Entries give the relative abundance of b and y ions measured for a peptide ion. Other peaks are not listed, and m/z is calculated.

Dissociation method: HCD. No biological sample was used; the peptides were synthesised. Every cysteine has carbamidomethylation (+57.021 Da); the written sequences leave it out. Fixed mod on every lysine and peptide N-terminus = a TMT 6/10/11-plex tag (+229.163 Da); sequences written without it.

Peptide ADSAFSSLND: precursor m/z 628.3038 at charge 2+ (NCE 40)
mass=134.045;height=3 [y1+],mass=248.088;height=16 [y2+],mass=301.207;height=6 [b1+],mass=416.234;height=19 [b2+],mass=503.266;height=27 [b3+],mass=574.303;height=100 [b4+],
mass=721.372;height=31 [b5+],mass=808.404;height=20 [b6+],mass=895.436;height=14 [b7+]

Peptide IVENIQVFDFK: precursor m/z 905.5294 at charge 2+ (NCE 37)
mass=343.254;height=66 [b1+],mass=376.276;height=29 [y1+],mass=442.323;height=35 [b2+],mass=523.344;height=100 [y2+],mass=571.365;height=38 [b3+],mass=620.350;height=1 [y8++],
mass=638.371;height=22 [y3+],mass=685.408;height=57 [b4+],mass=785.440;height=35 [y4+],mass=798.492;height=33 [b5+],mass=884.508;height=21 [y5+],mass=926.551;height=42 [b6+],
mass=1012.567;height=19 [y6+],mass=1025.619;height=20 [b7+],mass=1125.651;height=9 [y7+],mass=1172.688;height=6 [b8+],mass=1239.693;height=11 [y8+],mass=1287.715;height=23 [b9+],
mass=1368.736;height=12 [y9+],mass=1434.783;height=2 [b10+],mass=1467.804;height=13 [y10+]

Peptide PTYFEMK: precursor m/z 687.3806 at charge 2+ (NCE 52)
mass=327.223;height=12 [b1+],mass=376.276;height=64 [y1+],mass=428.271;height=100 [b2+],mass=507.316;height=29 [y2+],mass=591.334;height=43 [b3+],mass=636.359;height=8 [y3+],
mass=738.402;height=16 [b4+],mass=783.427;height=8 [y4+]

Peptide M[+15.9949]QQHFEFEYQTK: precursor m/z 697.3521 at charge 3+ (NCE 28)
mass=239.165;height=2 [y2++],mass=376.276;height=33 [y1+],mass=384.726;height=2 [y4++],mass=385.694;height=49 [b4++],mass=459.229;height=38 [b5++],mass=477.323;height=71 [y2+],
mass=505.264;height=2 [b2+],mass=522.782;height=2 [y6++],mass=523.750;height=89 [b6++],mass=597.284;height=47 [b7++],mass=605.382;height=63 [y3+],mass=633.323;height=12 [b3+],
mass=661.805;height=100 [b8++],mass=743.337;height=36 [b9++],mass=768.445;height=68 [y4+],mass=770.382;height=16 [b4+],mass=807.366;height=19 [b10++],mass=857.890;height=6 [b11++],
mass=897.488;height=32 [y5+],mass=917.450;height=3 [b5+],mass=1044.556;height=26 [y6+],mass=1173.599;height=17 [y7+],mass=1320.667;height=6 [y8+]

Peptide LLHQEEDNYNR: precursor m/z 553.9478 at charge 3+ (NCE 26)
mass=175.119;height=13 [y1+],mass=289.162;height=10 [y2+],mass=297.202;height=32 [b3++],mass=343.254;height=11 [b1+],mass=361.232;height=83 [b4++],mass=405.672;height=1 [y6++],
mass=425.753;height=62 [b5++],mass=452.225;height=11 [y3+],mass=456.338;height=57 [b2+],mass=490.274;height=26 [b6++],mass=534.223;height=16 [y8++],mass=547.788;height=28 [b7++],
mass=566.268;height=33 [y4+],mass=593.397;height=100 [b3+],mass=602.753;height=7 [y9++],mass=604.809;height=10 [b8++],mass=681.295;height=29 [y5+],mass=686.341;height=4 [b9++],
mass=743.362;height=4 [b10++],mass=810.338;height=40 [y6+],mass=939.380;height=46 [y7+],mass=1067.439;height=11 [y8+]

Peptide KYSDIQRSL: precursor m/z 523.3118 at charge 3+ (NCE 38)
mass=132.102;height=5 [y1+],mass=219.134;height=8 [y2+],mass=294.218;height=10 [b1++],mass=375.235;height=2 [y3+],mass=375.749;height=5 [b2++],mass=419.265;height=6 [b3++],
mass=476.779;height=100 [b4++],mass=503.294;height=11 [y4+],mass=533.321;height=26 [b5++],mass=597.350;height=21 [b6++],mass=616.378;height=29 [y5+],mass=731.405;height=3 [y6+],
mass=818.437;height=5 [y7+],mass=952.550;height=2 [b4+],mass=981.500;height=7 [y8+]

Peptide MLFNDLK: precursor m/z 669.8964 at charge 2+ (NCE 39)
mass=361.211;height=92 [b1+],mass=376.276;height=51 [y1+],mass=474.295;height=53 [b2+],mass=489.360;height=100 [y2+],mass=604.387;height=16 [y3+],mass=621.363;height=21 [b3+],
mass=718.430;height=22 [y4+],mass=735.406;height=13 [b4+],mass=850.433;height=60 [b5+],mass=865.498;height=28 [y5+],mass=963.517;height=9 [b6+],mass=978.582;height=22 [y6+]

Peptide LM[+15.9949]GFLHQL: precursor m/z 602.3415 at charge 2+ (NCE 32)
mass=132.102;height=5 [y1+],mass=260.160;height=34 [y2+],mass=343.254;height=12 [b1+],mass=397.219;height=41 [y3+],mass=472.765;height=70 [b6++],mass=490.290;height=4 [b2+],
mass=510.303;height=3 [y4+],mass=536.794;height=71 [b7++],mass=547.311;height=9 [b3+],mass=694.380;height=44 [b4+],mass=807.464;height=100 [b5+],mass=944.523;height=28 [b6+]

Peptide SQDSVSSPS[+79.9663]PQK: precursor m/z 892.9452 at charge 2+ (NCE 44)
mass=317.202;height=25 [b1+],mass=376.276;height=80 [y1+],mass=445.261;height=20 [b2+],mass=504.334;height=11 [y2+],mass=560.288;height=100 [b3+],mass=601.387;height=61 [y3+],
mass=647.320;height=65 [b4+],mass=746.388;height=28 [b5+],mass=833.420;height=25 [b6+],mass=920.452;height=15 [b7+]

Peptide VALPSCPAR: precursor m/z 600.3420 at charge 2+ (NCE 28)
mass=175.119;height=39 [y1+],mass=329.239;height=71 [b1+],mass=343.209;height=11 [y3+],mass=400.276;height=47 [b2+],mass=513.360;height=100 [b3+],mass=687.324;height=81 [y6+],
mass=697.445;height=10 [b5+],mass=800.408;height=19 [y7+],mass=857.475;height=37 [b6+],mass=871.445;height=68 [y8+],mass=1025.565;height=13 [b8+]

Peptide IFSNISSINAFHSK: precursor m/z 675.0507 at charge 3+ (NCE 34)
mass=300.687;height=62 [y3++],mass=343.254;height=14 [b1+],mass=374.221;height=28 [y4++],mass=376.276;height=28 [y1+],mass=409.740;height=16 [y5++],mass=463.308;height=100 [y2+],
mass=466.761;height=20 [y6++],mass=490.323;height=7 [b2+],mass=523.303;height=8 [y7++],mass=566.819;height=6 [y8++],mass=577.355;height=5 [b3+],mass=600.367;height=89 [y3+],
mass=610.335;height=7 [y9++],mass=666.877;height=26 [y10++],mass=691.398;height=47 [b4+],mass=747.435;height=42 [y4+],mass=767.415;height=5 [y12++],mass=780.922;height=8 [b12++],
mass=804.482;height=22 [b5+],mass=818.472;height=15 [y5+],mass=824.438;height=3 [b13++],mass=840.949;height=5 [y13++],mass=891.514;height=12 [b6+],mass=932.515;height=18 [y6+],
mass=978.546;height=20 [b7+],mass=1045.599;height=3 [y7+],mass=1091.630;height=9 [b8+],mass=1132.631;height=3 [y8+],mass=1205.673;height=7 [b9+],mass=1219.663;height=5 [y9+],
mass=1276.710;height=11 [b10+],mass=1423.778;height=8 [b11+]

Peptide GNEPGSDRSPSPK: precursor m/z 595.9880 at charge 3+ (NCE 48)
mass=237.168;height=9 [y2++],mass=287.192;height=24 [b1+],mass=376.276;height=39 [y1+],mass=401.235;height=54 [b2+],mass=450.777;height=16 [y6++],mass=473.328;height=100 [y2+],
mass=521.759;height=11 [b8++],mass=530.277;height=81 [b3+],mass=560.361;height=16 [y3+],mass=627.330;height=7 [b4+],mass=628.843;height=14 [y10++],mass=657.413;height=24 [y4+],
mass=684.351;height=11 [b5+],mass=744.445;height=13 [y5+],mass=771.383;height=7 [b6+],mass=886.410;height=16 [b7+]

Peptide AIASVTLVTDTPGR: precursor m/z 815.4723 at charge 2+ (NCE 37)
mass=175.119;height=13 [y1+],mass=232.140;height=1 [y2+],mass=301.207;height=56 [b1+],mass=329.193;height=22 [y3+],mass=414.291;height=36 [b2+],mass=430.241;height=100 [y4+],
mass=485.328;height=25 [b3+],mass=545.268;height=3 [y5+],mass=572.361;height=25 [b4+],mass=646.315;height=6 [y6+],mass=671.429;height=17 [b5+],mass=745.384;height=5 [y7+],
mass=772.477;height=23 [b6+],mass=858.468;height=4 [y8+],mass=885.561;height=12 [b7+],mass=959.516;height=9 [y9+],mass=984.629;height=10 [b8+],mass=1058.584;height=4 [y10+],
mass=1085.677;height=2 [b9+],mass=1145.616;height=8 [y11+],mass=1200.704;height=9 [b10+],mass=1216.653;height=11 [y12+],mass=1301.751;height=1 [b11+],mass=1329.737;height=6 [y13+]